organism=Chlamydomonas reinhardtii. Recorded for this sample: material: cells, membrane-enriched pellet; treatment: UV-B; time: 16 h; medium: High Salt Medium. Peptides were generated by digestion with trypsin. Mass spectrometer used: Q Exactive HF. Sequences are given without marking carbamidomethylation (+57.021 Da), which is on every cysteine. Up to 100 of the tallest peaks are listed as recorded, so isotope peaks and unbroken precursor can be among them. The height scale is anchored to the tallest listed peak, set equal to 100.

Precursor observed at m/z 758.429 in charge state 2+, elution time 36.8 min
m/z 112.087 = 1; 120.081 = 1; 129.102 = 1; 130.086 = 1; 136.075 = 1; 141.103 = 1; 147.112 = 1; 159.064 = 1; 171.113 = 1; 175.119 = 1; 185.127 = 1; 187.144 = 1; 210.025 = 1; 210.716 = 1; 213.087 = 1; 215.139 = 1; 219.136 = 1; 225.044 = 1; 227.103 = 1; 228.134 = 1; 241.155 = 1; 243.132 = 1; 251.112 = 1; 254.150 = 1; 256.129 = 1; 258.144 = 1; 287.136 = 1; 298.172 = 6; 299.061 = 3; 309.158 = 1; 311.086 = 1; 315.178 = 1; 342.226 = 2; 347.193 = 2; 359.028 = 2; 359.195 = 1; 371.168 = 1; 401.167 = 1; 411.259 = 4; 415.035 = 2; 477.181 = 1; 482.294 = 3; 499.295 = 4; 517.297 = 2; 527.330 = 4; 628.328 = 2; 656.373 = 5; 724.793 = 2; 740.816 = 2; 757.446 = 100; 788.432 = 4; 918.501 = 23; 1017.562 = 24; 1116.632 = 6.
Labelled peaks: 175.119 -> y1 +R | 527.330 -> y5 | 656.373 -> y6 +E | 918.501 -> y8 +YV | 1017.562 -> y9 +V | 1116.632 -> y10 +V | 215.139 -> b2 +LT | 499.295 -> b5 +GQV | 254.150 -> b3-H2O | 187.144 -> a2 | 228.134 -> int(QV) | 287.136 -> int(TGQ) | 112.087 -> imm. R-NH3 | 136.075 -> imm. Y
Leading candidate: LTGQVVYVEGPVVR
ID confidence: 0.99
Modified residues: none
Molecular formula: C69H114N18O20
Theoretical neutral mass: 1514.8457 Da
Intensity explained: 32%
Bonds covered: 7 of 13
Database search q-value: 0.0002
Protein: HotDog ACOT-type domain-containing protein (CHLRE_16g683350v5, A0A2K3CUX0)
Taxon: Chlamydomonas reinhardtii
Observed mass: 1514.843 Da